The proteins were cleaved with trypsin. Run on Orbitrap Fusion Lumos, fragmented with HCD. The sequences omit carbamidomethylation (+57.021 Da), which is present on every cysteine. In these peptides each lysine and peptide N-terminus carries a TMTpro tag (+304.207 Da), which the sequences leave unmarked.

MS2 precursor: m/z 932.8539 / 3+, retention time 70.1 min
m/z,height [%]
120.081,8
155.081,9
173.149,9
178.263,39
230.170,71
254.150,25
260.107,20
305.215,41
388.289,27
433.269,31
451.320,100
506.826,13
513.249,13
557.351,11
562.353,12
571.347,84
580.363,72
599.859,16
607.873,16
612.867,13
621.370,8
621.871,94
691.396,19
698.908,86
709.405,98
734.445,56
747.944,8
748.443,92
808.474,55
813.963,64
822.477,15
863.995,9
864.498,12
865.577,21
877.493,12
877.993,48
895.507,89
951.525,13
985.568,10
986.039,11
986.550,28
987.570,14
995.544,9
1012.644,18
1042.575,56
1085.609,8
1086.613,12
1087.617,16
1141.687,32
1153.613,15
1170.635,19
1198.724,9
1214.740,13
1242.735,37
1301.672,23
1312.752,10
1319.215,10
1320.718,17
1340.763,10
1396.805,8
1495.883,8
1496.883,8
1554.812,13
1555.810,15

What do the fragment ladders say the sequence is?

Precursor m/z = 932.8539, charge = 3+, neutral mass = 2795.540 Da.

y ions: C-terminus first, starting mass water plus a proton (19.018):
y1 451.320: +432.302 = K(+304.21)
y2 580.363: +129.043 = E
y3 709.405: +129.042 = E
y4 808.474: +99.069 = V
y5 895.507: +87.033 = S
y6 1042.575: +147.068 = F
y7 1170.635: +128.060 = Q
y8 1301.672: +131.037 = M
y 1554.812: +253.140 = maybe P + R; order not shown
Beyond the last y ion, up to the whole peptide (MH+): 1241.74 = an open gap

b series, N-terminal end first, starting from the mass of a proton (1.007):
b1 433.269: +432.262 = Q with the terminal +304.21
b2 865.577: +432.308 = K(+304.21)
b3 1012.644: +147.067 = F
b4 1141.687: +129.043 = E
b5 1242.735: +101.048 = T
b7 1396.805: +154.070 = maybe G + P; order not shown
b8 1495.883: +99.078 = V

Sequence with mass gaps: QKFET[154.070]VMQFSVEEK.

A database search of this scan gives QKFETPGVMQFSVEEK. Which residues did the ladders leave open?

- PG: calculated 154.074, observed 154.070
Peptide mass: 2795.535 Da (calculated).

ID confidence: secure
Annotation:
- imm F, 120.081
- internal PG, 155.081
- internal PGV, 254.150
- internal MQ, 260.107
- cleaved tag, 305.215
- b1, 433.269
- y1, 451.320
- b3^2, 506.826
- internal PGVMQ, 513.249
- y2-H2O, 562.353
- b4^2, 571.347
- y2, 580.363
- b5-H2O^2, 612.867
- b5^2, 621.871
- y3-H2O, 691.396
- b7^2, 698.908
- y3, 709.405
- b8^2, 748.443
- y4, 808.474
- b9^2, 813.963
- b2, 865.577
- y5-H2O, 877.493
- b10^2, 877.993
- y5, 895.507
- b11^2, 951.525
- b12-H2O^2, 986.039
- b3, 1012.644
- y6, 1042.575
- b4, 1141.687
- y7-NH3, 1153.613
- y7, 1170.635
- a5, 1214.740
- b5, 1242.735
- y8, 1301.672
- b7, 1396.805
- b8, 1495.883
- b8 13C, 1496.883
- y11, 1554.812
- y11 13C, 1555.810